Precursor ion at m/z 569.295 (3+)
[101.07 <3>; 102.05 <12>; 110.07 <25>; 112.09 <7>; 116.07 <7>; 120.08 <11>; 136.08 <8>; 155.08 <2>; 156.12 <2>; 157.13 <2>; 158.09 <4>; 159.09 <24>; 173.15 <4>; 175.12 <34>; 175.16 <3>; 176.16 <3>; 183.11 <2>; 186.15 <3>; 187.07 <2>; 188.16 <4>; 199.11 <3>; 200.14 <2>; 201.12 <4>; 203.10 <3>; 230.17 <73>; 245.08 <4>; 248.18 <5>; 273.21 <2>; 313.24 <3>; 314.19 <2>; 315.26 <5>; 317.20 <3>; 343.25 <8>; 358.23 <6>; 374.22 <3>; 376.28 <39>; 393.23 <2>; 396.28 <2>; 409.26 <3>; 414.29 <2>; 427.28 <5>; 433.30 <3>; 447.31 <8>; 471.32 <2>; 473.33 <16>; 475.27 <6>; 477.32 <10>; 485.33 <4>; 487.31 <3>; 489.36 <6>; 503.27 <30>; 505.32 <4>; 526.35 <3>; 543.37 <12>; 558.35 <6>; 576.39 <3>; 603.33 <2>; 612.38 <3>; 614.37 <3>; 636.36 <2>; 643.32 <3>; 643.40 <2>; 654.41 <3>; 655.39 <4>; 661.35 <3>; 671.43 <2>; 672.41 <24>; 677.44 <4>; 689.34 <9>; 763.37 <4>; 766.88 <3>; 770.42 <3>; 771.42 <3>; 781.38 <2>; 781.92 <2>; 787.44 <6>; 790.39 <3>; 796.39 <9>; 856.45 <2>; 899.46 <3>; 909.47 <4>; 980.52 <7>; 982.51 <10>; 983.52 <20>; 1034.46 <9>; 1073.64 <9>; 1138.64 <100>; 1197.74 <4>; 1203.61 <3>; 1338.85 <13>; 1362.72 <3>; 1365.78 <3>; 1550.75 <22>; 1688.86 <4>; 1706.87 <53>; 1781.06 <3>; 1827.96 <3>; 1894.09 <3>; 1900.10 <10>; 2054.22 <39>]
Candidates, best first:
1. [TMT6plex]-SGEWTEDEVLRR (0.99)
Mods: a TMT 6/10/11-plex tag on the N-terminus; Matched intensity: 33%; Cleavages seen: 9 of 11; Taxon: Homo sapiens; Residues the ladder does not order: V9-R11
Identified fragments: y1 +R 175.12, y4 +VLR 543.37, y5 +E 672.41, y6 +D 787.44, y9 +WTE 1203.61, b1 +[TMT6plex]-S 317.20, b2 +G 374.22, b3 +E 503.27, b4 +W 689.34, b5 +T 790.39, b7 +ED 1034.46, y1-NH3 158.09, y2-NH3 314.19, y3-NH3 427.28, y4-NH3 526.35, y5-H2O 654.41, y5-NH3 655.39, y6-NH3 770.42, y7-NH3 899.46, a3 475.27, a4 661.35, Imm-E 102.05, Imm-R-NH3 112.09, Imm-W 159.09, intact tag 230.17

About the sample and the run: Sample species: Homo sapiens. Proteins were digested with trypsin. The experiment used Q Exactive HF-X as its mass spectrometer. These are deconvoluted peaks, so an ion of higher charge, the precursor included, can appear at its 1+ m/z.